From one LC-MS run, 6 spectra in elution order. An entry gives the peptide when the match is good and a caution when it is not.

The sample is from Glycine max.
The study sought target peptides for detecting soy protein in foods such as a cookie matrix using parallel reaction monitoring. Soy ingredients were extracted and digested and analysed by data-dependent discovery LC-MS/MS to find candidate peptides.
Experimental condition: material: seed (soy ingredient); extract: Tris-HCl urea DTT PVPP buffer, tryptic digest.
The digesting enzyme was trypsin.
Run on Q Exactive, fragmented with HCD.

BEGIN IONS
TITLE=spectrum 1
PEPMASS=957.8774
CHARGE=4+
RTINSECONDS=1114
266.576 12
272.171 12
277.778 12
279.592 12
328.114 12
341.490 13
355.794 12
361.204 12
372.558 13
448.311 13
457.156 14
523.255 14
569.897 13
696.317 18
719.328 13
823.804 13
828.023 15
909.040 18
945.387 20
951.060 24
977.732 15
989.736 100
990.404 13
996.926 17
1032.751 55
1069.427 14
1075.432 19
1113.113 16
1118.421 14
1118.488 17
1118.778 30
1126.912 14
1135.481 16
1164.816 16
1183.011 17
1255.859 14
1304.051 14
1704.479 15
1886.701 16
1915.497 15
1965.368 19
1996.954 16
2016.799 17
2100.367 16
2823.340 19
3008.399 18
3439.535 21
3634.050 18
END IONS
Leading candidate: ESEEEEEDQDEDEEQDKESQESEGSESQREPR picked at isotope +1 - speculative, 20% / ESEEEEEDQDEDEEQDKESQ(+0.98)ESEGSESQREPR - speculative, 15% / ESEEEEEDQDEDEEQ(+0.98)DKESQESEGSESQREPR - speculative, 15% / another sequence or form - tentative, 50%
Neutral mass: 3827.480 Da (M+1 peak)
Explained peaks (top candidate): y2 (272.171) | y9^2+ (523.255) | y24^3+ (951.060) | y27^3+ (1075.432) | b3-18 (328.114) | b4-18 (457.156)

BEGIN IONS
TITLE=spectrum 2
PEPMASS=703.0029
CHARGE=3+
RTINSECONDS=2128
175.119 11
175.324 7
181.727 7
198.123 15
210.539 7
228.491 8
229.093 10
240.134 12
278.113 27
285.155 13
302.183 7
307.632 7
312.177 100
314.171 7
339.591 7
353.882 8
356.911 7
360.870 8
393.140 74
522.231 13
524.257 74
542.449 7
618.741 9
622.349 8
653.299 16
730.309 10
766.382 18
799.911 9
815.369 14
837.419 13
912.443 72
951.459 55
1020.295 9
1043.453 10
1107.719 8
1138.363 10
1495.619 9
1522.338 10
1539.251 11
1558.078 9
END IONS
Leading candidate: (+57.02)-LNEC(+57.02)QLNNLNALEPDHR - fair, 70% / another sequence or form - speculative, 30%
Neutral mass: 2105.987 Da
Explained peaks: y1 (175.119) | y2 (312.177) | y4 (524.257) | y5 (653.299) | y6 (766.382) | y7 (837.419) | y8 (951.459) | b2 (285.155) | b6 (815.369) | b8 (1043.453) | internal NN (229.093) | internal ALE (314.171)

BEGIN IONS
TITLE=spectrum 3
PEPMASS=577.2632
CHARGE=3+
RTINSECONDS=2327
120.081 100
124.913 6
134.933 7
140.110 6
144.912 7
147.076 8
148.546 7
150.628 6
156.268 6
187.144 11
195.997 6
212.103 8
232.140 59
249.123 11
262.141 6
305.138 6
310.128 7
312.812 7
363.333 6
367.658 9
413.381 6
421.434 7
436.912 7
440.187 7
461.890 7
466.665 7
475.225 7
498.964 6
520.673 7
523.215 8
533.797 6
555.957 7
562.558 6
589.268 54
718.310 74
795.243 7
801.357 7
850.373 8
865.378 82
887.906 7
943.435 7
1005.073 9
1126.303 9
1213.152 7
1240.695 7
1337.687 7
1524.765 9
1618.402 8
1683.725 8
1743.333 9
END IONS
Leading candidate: SSNSFQTLFENQN(+0.98)GR - good, 90%
Monoisotopic mass: 1728.7703 Da
Neutral mass: 1728.768 Da
Explained peaks: y2 (232.140) | y4 (475.225) | y5 (589.268) | y6 (718.310) | y7 (865.378) | b5 (523.215) | a2 (147.076) | immonium F (120.081)

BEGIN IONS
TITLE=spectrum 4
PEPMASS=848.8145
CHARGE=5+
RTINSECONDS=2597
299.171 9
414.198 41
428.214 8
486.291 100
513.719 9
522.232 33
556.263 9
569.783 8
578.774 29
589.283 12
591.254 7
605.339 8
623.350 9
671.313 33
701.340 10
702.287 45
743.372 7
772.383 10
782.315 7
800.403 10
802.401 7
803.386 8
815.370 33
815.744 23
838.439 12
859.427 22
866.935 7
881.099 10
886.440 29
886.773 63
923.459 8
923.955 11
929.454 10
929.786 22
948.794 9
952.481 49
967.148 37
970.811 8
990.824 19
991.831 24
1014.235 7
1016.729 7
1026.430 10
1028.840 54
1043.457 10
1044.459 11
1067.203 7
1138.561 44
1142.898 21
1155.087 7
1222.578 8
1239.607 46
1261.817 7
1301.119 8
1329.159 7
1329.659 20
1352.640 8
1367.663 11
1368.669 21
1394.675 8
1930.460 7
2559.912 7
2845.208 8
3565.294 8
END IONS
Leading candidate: (+57.02)-LNEC(+57.02)QLNNLNALEPDHRVESEGGLIQTWNSQHPELK - speculative, 35% / another sequence or form - fair, 65%
Neutral mass: 4239.036 Da
Explained peaks: y4 (486.291) | y5 (623.350) | y7 (838.439) | y8 (952.481) | y9 (1138.561) | y9^2+ (569.783) | y10 (1239.607) | y11 (1367.663) | y21^3+ (815.744) | y23^2+ (1329.159) | y23^3+ (886.440) | y24^3+ (929.454) | y25^3+ (967.148) | y26^3+ (990.824) | y27^3+ (1028.840) | b3 (414.198) | b5 (702.287) | b6 (815.370) | b8 (1043.457) | y5-18 (605.339) | y10-17 (1222.578) | b8-17 (1026.430) | internal LNA (299.171) | internal NALE (428.214) | y23^3+ M+1 (886.773) | y24^3+ M+1 (929.786) | b8 M+1 (1044.459) | y23^2+ M+1 (1329.659)

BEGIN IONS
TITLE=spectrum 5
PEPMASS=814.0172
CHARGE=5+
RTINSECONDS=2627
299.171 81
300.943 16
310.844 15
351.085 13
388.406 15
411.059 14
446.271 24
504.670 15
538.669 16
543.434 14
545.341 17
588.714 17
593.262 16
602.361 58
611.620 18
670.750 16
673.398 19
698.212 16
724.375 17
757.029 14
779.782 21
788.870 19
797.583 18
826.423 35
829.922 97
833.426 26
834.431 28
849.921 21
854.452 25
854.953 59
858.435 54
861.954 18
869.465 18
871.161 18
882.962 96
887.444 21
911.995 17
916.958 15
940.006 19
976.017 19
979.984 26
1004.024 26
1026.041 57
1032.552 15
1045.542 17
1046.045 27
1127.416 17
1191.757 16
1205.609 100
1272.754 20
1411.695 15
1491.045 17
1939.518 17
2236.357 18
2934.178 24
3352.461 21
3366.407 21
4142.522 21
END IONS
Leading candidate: LNALK(+57.02)PDNRIESEGGLIETWNPNNKPFQC(+57.02)AGVALSR - speculative, 15% / LNALKPDNRIE(+57.02)SEGGLIETWNPNNKPFQC(+57.02)AGVALSR - speculative, 5% / LNALKPDNRIESE(+57.02)GGLIETWNPNNKPFQC(+57.02)AGVALSR - speculative, 5% / another sequence or form - fair, 75%
The doubt is over which residue is modified.
Neutral mass: 4065.050 Da
Explained peaks (top candidate): y4 (446.271) | y5 (545.341) | y6 (602.361) | y7 (673.398) | y8 (833.426) | y11 (1205.609) | y13^2+ (724.375) | y15^2+ (829.922) | y17^2+ (979.984) | b3 (299.171) | b15^2+ (826.423) | b16^2+ (882.962) | b18^2+ (1004.024) | b19-18^2+ (1045.542) | b19-17^2+ (1046.045) | y8 M+1 (834.431)

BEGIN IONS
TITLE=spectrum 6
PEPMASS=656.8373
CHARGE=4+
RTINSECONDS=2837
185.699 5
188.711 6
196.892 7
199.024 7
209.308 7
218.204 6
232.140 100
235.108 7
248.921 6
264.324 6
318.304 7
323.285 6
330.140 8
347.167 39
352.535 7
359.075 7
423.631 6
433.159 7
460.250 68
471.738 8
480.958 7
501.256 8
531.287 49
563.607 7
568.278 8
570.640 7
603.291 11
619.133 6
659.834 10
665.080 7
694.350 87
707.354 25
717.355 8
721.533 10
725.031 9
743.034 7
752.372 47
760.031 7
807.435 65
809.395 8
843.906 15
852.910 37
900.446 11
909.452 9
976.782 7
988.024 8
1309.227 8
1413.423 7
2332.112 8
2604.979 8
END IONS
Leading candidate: KNAM(+15.99)FVPHYTLNANSIIYALN(+0.98)GR - firm, 99%
Monoisotopic mass: 2623.3217 Da
Neutral mass: 2623.320 Da
Explained peaks: y2 (232.140) | y3 (347.167) | y4 (460.250) | y5 (531.287) | y6 (694.350) | y7 (807.435) | b6 (707.354) | b10^2+ (603.291) | b11^2+ (659.834) | b13^2+ (752.372) | b14^2+ (809.395) | b15^2+ (852.910) | b16^2+ (909.452) | y3-17 (330.140) | b15-18^2+ (843.906) | b16-18^2+ (900.446) | internal YA (235.108)